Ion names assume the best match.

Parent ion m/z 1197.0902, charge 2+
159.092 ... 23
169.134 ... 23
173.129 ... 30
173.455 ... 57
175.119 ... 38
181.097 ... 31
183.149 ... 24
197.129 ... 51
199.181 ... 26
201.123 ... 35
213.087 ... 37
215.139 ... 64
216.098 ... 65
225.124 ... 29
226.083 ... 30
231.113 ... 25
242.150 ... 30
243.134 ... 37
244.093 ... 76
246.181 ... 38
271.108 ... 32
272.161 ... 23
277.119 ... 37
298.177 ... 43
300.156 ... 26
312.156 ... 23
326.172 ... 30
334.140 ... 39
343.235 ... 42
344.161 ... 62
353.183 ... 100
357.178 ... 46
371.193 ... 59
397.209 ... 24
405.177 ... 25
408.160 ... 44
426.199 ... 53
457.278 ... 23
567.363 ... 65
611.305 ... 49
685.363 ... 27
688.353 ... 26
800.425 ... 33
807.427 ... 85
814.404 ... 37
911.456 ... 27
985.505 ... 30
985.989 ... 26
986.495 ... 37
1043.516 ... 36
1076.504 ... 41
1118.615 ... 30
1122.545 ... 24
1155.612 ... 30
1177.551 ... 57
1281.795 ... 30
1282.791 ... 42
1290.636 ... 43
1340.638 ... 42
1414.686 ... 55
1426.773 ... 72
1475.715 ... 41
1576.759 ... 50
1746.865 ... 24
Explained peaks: 246.181 y2+ +VK; 343.235 y3+ +P; 457.278 y4+ +N; 685.363 y6+ +NN; 814.404 y7+ +E; 1076.504 y9+ +FD; 1177.551 y10+ +T; 1290.636 y11+ +L; 1475.715 y13+ +GQ; 1576.759 y14+ +T; 1746.865 y16+ +GI; 243.134 b2+ +EI; 371.193 b3+ +Q; 225.124 b2-H2O+; 353.183 b3-H2O+; 215.139 a2+; 272.161 internal-GIT; 300.156 internal-EGI; 334.140 internal-FEG; 405.177 internal-QFE
Candidate: EIQFEGITGQLTFDENNNPVK
Confidence: 99%
Could also be: none found
Mods: none | Chemical formula: C105H161N27O37 | Calculated monoisotopic mass: 2392.1547 Da | Error: +4.7 ppm | Intensity explained: 32% | Bond coverage: 13 of 20 | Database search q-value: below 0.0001 | Source protein: Receptor family ligand-binding protein (HMPREF0397_0475, D5RB90) | Taxon: Fusobacterium nucleatum | Observed mass: 2392.166 Da
Apparently also in the isolation window: M[Oxidation]PYPDIAFTPDSSFPVTYAEK (2+, m/z 1196.56): 408.160 b3+; 611.305 y5+; 807.427 y7+; 1340.638 y12+

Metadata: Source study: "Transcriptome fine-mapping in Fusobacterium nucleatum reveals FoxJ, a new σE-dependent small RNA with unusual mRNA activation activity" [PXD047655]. Derived from Fusobacterium nucleatum subsp. nucleatum ATCC 23726. Sample conditions: strain: ATCC 23726; material: cells; genome: NZ_CP028109.1. Proteins were cut into peptides with trypsin. Instrument = Orbitrap Fusion; fragmentation = HCD.